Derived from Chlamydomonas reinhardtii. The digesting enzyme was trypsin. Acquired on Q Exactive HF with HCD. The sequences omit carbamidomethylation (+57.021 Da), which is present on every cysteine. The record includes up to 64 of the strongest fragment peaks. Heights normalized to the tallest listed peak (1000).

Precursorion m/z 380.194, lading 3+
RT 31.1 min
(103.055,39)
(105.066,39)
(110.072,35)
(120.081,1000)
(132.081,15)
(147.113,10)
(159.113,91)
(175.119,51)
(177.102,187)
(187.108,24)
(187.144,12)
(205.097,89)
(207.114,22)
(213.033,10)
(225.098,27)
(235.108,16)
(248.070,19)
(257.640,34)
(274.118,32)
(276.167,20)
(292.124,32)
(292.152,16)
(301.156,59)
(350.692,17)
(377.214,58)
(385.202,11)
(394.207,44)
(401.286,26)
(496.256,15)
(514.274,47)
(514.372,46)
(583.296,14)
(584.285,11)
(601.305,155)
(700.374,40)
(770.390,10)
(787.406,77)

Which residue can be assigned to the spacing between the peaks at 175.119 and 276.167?
Between the peaks lies a gap of 101.048, matching threonine (T), for which the residue mass is 101.048.

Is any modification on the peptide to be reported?
None.

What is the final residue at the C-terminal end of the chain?
It is arginine (R).

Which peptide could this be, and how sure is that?
1. FGFSVSHTTR	99%

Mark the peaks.
mz,ion
110.072,Imm-H
120.081,Imm-F
159.113,int. SV-CO
175.119,y1
177.102,a2
187.108,int. SV
205.097,b2
207.114,int. FS-CO
225.098,int. SH
235.108,int. FS
257.640,y4++
276.167,y2
292.152,y5-H2O++
301.156,y5++
350.692,y6++
377.214,y3
385.202,y7-H2O++
394.207,y7++
496.256,y9++
514.274,y4
583.296,y5-H2O
584.285,y5-NH3
601.305,y5
700.374,y6
787.406,y7

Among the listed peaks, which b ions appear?
b2.

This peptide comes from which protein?
Guanylate kinase 1 (CHLRE_08g377350v5, A0A2K3DHS7), residues 786 to 795; it is shared, with other genes numbering 1.